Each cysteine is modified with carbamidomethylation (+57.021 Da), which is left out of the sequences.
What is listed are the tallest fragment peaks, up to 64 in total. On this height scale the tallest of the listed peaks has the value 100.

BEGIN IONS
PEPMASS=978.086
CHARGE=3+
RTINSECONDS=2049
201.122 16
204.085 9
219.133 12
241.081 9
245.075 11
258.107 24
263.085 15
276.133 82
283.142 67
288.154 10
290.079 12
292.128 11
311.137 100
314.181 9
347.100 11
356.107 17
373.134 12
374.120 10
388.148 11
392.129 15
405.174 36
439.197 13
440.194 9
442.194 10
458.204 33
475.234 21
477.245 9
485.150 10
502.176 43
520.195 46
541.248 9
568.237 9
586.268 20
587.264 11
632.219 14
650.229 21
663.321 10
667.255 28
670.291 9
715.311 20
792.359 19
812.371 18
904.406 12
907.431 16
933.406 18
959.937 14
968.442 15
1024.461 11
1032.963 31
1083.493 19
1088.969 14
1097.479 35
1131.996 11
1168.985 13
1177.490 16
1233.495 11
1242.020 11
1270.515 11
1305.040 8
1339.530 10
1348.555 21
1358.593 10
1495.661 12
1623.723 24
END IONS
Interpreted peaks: 219.133: y_2 +LS, 314.181: b_3 +GKQ, 477.245: b_4 +Y, 663.321: b_5 +W, 792.359: b_6 +E, 1083.493: b_8 +YQ, 1358.593: b_10 +FQ, 1495.661: b_11 +H, 1623.723: b_12 +Q, 812.371: b_12^2, 904.406: b_14^2 +PS, 968.442: b_15^2 +Q, 1032.963: b_16^2 +E, 1097.479: b_17^2 +E, 1177.490: b_18^2 +C, 1242.020: b_19^2 +E, 1270.515: b_20^2 +G, 201.122: y_2-H2O, 288.154: y_3-H2O, 959.937: b_15-NH3^2, 1024.461: b_16-NH3^2, 1088.969: b_17-NH3^2, 1168.985: b_18-NH3^2, 1233.495: b_19-NH3^2, 1305.040: b_21-H2O^2, 1348.555: b_22-H2O^2, 347.100: internal-CEG, 439.197: internal-YQF, 442.194: internal-PSQE, 541.248: internal-QFQH, 568.237: internal-EYQF
ID: GKQYWEYQFQHQPSQEECEGSSLS
Confidence: 99%
Molecular formula: C127H178N34O45S; Monoisotopic mass: 2931.2406 Da; Share of listed intensity explained: 36%; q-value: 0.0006; Protein's organism: Homo sapiens; Measured neutral mass: 2931.236 Da

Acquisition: The sample was obtained from Homo sapiens. Conditions of this sample: material: urine; time: within 72 hours of birth; extract: MStern Blotting tryptic digest. The peptides result from digestion with trypsin. Acquired on Q Exactive with HCD.